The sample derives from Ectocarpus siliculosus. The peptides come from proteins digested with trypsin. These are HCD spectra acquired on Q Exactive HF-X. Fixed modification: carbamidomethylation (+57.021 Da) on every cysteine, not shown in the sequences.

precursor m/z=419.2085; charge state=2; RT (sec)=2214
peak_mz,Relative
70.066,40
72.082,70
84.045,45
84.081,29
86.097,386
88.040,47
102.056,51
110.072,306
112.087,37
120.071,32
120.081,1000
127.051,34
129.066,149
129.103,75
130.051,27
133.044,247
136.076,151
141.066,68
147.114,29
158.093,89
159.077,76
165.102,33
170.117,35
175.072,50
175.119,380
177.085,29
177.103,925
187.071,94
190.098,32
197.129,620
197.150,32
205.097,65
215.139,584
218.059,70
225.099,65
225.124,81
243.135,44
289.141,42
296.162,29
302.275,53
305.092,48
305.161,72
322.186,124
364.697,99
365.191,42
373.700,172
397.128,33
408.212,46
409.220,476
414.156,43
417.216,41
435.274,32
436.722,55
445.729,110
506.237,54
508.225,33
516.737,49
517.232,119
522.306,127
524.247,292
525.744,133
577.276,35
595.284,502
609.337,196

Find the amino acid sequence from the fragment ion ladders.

The precursor appears at m/z 419.2085 with charge 2+; its neutral mass is 836.402 Da.

From a start of water plus a proton (19.018), the y ions read from the C-terminal end:
y1 175.119: +156.101 = R
y2 322.186: +147.067 = F
y3 409.220: +87.034 = S
y4 524.247: +115.027 = D
y5 595.284: +71.037 = A
Interval from the last y ion to the full peptide (MH+): 242.13 = a gap consistent with E + L/I, or K + N

Partial sequence: [gap 242.13]ADSFR.

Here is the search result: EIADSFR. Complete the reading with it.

Gap 242.13 -> EI (242.127)
Total: 836.403 Da calculated, 836.402 Da from the precursor.

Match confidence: 98%
Peak annotations:
  175.119 y1 +R
  322.186 y2 +F
  409.220 y3 +S
  524.247 y4 +D
  595.284 y5 +A
  243.135 b2 +EI
  158.093 y1-NH3
  305.161 y2-NH3
  506.237 y4-H2O
  577.276 y5-H2O
  289.141 y5-H2O²⁺
  225.124 b2-H2O
  296.162 b3-H2O
  102.056 a1
  215.139 a2
  159.077 int. AD-CO
  187.071 int. AD
  84.045 imm(E-H2O)
  86.097 imm(L/I)
  88.040 imm(D)
  112.087 imm(R-NH3)
  120.081 imm(F)